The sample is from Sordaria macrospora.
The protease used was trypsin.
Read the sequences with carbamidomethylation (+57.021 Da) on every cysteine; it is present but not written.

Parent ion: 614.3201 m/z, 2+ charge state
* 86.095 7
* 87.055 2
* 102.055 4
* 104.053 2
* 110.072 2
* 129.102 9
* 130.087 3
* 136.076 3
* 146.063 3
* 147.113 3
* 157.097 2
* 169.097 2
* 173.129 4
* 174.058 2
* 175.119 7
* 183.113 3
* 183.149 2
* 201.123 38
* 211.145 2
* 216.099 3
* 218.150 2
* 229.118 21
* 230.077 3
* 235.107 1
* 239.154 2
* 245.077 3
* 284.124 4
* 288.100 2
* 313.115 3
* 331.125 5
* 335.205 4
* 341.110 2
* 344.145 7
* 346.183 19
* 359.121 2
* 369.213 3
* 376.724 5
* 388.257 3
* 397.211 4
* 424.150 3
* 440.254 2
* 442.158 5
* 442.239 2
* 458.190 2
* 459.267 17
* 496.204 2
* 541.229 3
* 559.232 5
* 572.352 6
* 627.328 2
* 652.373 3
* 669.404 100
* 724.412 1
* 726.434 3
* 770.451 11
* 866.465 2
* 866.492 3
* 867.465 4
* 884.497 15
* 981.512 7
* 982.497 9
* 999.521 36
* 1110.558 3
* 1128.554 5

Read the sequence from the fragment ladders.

Precursor at m/z 614.3201 and 2+, hence neutral mass 1226.626 Da.

y ions in order from the C-terminus, measured from water plus a proton (19.018):
y1 175.119: +156.101 = R
y3 346.183: +171.064 = possibly G + N
y4 459.267: +113.084 = L/I
y5 572.352: +113.085 = L/I
y6 669.404: +97.052 = P
y7 770.451: +101.047 = T
y8 884.497: +114.046 = N
y9 999.521: +115.024 = D
y10 1128.554: +129.033 = E
What is left from the last y ion to MH+: 99.08 = V

b ladder from the N-terminus, baseline proton = 1.007:
b2 229.118: +228.111 = possibly D + L/I, or E + V, or M + P
b3 344.145: +115.027 = D
b4 458.190: +114.045 = N
b5 559.232: +101.042 = T

Together the steps give VEDNTPLL<171.064>R, with each open stretch written as its mass. Mass does not tell L from I, so L stands for either.

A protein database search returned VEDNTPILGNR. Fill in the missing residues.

GN accounts for the 171.064 gap (calc. 171.064).
Calculated mass 1226.626 Da; observed 1226.626 Da.

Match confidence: very strong
Fragment matches:
669.404  y6
201.123  a2
999.521  y9
229.118  b2
346.183  y3
459.267  y4
884.497  y8
770.451  y7
982.497  y9-NH3
175.119  y1
86.095  Imm-L/I
344.145  b3
981.512  y9-H2O
572.352  y5
331.125  internal DNT
1128.554  y10
376.724  y7-H2O 2+
559.232  b5
102.055  Imm-E
335.205  y6 2+
867.465  y8-NH3
652.373  y6-NH3
1110.558  y10-H2O
313.115  internal DNT-H2O
541.229  b5-H2O
230.077  internal DN
245.077  internal ED
216.099  internal NT
87.055  Imm-N
183.149  internal PI-CO
211.145  internal PI
359.121  internal EDN
341.110  internal EDN-H2O
458.190  b4
442.239  y4-NH3